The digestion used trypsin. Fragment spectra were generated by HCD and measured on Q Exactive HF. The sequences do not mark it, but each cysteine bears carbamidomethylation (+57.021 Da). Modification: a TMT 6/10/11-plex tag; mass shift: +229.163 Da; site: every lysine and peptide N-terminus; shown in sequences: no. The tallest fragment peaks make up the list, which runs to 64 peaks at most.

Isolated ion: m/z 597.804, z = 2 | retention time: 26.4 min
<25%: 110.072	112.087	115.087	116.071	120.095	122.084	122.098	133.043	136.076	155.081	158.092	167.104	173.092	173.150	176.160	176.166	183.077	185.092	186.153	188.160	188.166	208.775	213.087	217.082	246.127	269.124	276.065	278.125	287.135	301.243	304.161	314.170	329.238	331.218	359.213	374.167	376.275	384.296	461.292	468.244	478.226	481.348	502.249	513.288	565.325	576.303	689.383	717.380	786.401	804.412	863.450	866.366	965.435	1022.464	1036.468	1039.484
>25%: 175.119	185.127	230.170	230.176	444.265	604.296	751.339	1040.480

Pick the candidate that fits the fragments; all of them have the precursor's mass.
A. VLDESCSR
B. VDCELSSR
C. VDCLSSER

(C)
Match counts for b and y ions: 3 for A, 6 for B and 10 for C.

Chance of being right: 99%
Peak identities:
mz,ion
112.087,Imm-R-NH3
133.043,Imm-C(cam)
158.092,y1-NH3
175.119,y1
230.170,intact tag
287.135,y2-NH3
301.243,a1
304.161,y2
329.238,b1
374.167,y3-NH3
444.265,b2
478.226,y4
576.303,a3
604.296,b3
689.383,a4
717.380,b4
751.339,y6
786.401,b5-H2O
804.412,b5
866.366,y7